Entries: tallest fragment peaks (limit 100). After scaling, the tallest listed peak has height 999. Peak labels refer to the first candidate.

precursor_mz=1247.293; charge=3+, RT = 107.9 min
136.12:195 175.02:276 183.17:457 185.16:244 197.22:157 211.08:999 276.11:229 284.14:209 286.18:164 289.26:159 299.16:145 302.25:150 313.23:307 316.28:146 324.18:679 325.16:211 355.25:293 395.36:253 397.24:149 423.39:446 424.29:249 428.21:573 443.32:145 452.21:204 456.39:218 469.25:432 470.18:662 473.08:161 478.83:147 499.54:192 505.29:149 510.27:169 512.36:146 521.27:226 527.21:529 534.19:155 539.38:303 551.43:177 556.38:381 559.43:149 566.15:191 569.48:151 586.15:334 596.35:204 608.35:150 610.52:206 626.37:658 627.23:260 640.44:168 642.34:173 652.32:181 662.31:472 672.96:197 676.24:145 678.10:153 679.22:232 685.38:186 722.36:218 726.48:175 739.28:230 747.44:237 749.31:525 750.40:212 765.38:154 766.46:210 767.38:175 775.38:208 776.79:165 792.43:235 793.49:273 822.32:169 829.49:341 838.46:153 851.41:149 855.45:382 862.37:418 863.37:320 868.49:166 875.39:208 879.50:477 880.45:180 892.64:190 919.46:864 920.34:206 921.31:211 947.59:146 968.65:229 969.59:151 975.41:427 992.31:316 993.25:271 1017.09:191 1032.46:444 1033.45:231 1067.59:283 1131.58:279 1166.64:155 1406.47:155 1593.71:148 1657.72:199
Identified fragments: {"175.02": "y1", "276.11": "y2", "423.39": "y3", "586.15": "y4", "749.31": "y5", "862.37": "y6", "919.46": "y7", "1032.46": "y8", "1131.58": "y9", "1657.72": "y14", "829.49": "y14^2+", "185.16": "b2", "316.28": "b3", "765.38": "b7", "975.41": "b9-NH3", "879.50": "b17^2+ or b8", "136.12": "imm(Y)", "750.40": "y5 isotope", "920.34": "y7 isotope", "1033.45": "y8 isotope"}
Rank 1: ALMM(+15.99)STNNILSPANGEPIIVPSQDVVLGLYYM(+15.99)TR [favoured, 80%]; alternatively ALM(+15.99)MSTNNILSPANGEPIIVPSQDVVLGLYYM(+15.99)TR [outside chance, 10%]
Same sequence; the site is what is uncertain.
Measured neutral mass: 3738.857 Da

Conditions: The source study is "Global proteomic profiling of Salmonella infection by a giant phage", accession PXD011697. Experimental condition: organism: Salmonella enterica serovar Typhimurium; material: cells; medium: M9CA medium with glucose. The protease here was trypsin. Acquisition instrument: Orbitrap Fusion Lumos. Low-resolution MS/MS; allow 0.5 m/z on fragment masses.